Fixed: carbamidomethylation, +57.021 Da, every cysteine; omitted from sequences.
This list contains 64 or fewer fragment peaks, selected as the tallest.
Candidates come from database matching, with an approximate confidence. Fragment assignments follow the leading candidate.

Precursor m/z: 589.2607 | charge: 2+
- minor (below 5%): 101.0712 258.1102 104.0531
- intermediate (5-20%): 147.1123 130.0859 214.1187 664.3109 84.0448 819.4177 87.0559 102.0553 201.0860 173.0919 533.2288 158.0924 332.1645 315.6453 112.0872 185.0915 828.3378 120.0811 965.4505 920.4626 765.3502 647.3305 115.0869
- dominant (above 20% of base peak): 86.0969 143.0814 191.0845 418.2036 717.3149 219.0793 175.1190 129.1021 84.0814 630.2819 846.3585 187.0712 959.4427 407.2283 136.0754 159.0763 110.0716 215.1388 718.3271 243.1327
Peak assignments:
immonium E-H2O: 84.0448
immonium L/I: 86.0969
immonium E: 102.0553
immonium M: 104.0531
immonium R-NH3: 112.0872
y1-NH3: 158.0924
internal GE-CO: 159.0763
y1: 175.1190
internal SP: 185.0915
internal GE: 187.0712
a2: 191.0845
internal LE-CO: 215.1388
b2: 219.0793
internal LE: 243.1327
y5-H2O^2+: 258.1102
y6^2+: 315.6453
b3: 332.1645
y4: 418.2036
y5: 533.2288
y6: 630.2819
y7: 717.3149
y8: 846.3585
y9: 959.4427
Best candidate: SMLESPDGGER
ID confidence: 99%
Mods: none
Calculated mass: 1176.5081 Da
Explained intensity: 64%
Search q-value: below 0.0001
Observed mass: 1176.507 Da

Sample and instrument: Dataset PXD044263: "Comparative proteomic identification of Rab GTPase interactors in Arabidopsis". The material is from Arabidopsis thaliana. Sample conditions: strain: Col-0; material: roots; treatment: naphthyl acetic acid; dose: 5 µM; time: 3 days after treatment (17 days growth); medium: 0.3x Murashige and Skoog, 1% sucrose, liquid; extract: anti-GFP co-immunoprecipitation of crosslinked microsomes. The proteins underwent trypsin digestion. Tandem mass spectra were obtained on Q Exactive.